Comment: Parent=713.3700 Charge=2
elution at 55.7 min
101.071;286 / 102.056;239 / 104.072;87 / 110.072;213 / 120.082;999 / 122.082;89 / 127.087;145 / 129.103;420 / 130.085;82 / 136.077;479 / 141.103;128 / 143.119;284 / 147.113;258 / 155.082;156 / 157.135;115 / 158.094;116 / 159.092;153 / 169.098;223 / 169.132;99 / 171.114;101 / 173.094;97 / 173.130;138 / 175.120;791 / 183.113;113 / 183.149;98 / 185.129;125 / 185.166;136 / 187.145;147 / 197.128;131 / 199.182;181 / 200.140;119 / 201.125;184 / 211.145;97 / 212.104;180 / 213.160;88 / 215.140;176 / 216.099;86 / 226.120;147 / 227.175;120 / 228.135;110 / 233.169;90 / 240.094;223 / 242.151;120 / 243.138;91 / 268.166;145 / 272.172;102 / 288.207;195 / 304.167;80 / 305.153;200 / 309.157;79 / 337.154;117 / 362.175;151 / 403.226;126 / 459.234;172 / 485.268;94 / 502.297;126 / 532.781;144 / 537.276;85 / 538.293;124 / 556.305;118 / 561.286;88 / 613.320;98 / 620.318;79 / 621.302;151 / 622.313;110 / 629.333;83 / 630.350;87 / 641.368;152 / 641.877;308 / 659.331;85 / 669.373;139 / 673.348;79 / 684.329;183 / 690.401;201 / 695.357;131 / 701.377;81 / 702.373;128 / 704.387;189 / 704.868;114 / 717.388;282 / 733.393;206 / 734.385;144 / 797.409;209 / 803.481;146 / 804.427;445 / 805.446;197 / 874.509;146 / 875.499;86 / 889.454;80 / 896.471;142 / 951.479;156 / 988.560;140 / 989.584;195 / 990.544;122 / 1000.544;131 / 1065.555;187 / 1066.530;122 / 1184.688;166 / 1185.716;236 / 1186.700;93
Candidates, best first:
- [Formyl]-YLGPAVLM[Oxidation]QAYR | 0.85
Mods: formylation on the N-terminus and oxidation on M8
Monoisotopic mass: 1424.7122 Da
Matched intensity: 20%
Bond coverage: 8 of 11
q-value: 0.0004
Protein: Succinate dehydrogenase [ubiquinone] iron-sulfur subunit, mitochondrial (SDHB, P21912)
Taxon: Homo sapiens
Measured neutral mass: 1424.725 Da
Residues whose order the peaks leave open: Y1-L2, Q9-Y11
Peaks accounted for:
Imm-Q: 101.071
Imm-Y: 136.077
y1-NH3: 158.094
y1: 175.120
b2: 305.153
b3: 362.175
b4: 459.234
y9(2+): 532.781
y4: 537.276
y10(2+): 561.286
y5-CH4SO: 620.318
b6: 629.333
y5: 684.329
precursor-NH3(2+): 704.868
y6: 797.409
b8: 889.454
y7: 896.471

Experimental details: The sample was obtained from Homo sapiens. Recorded for this sample: material: kidney biopsy, formalin-fixed paraffin-embedded; clinical group: focal segmental glomerulosclerosis (children). The protease used was trypsin. Acquisition details: instrument Q Exactive HF, fragmentation HCD.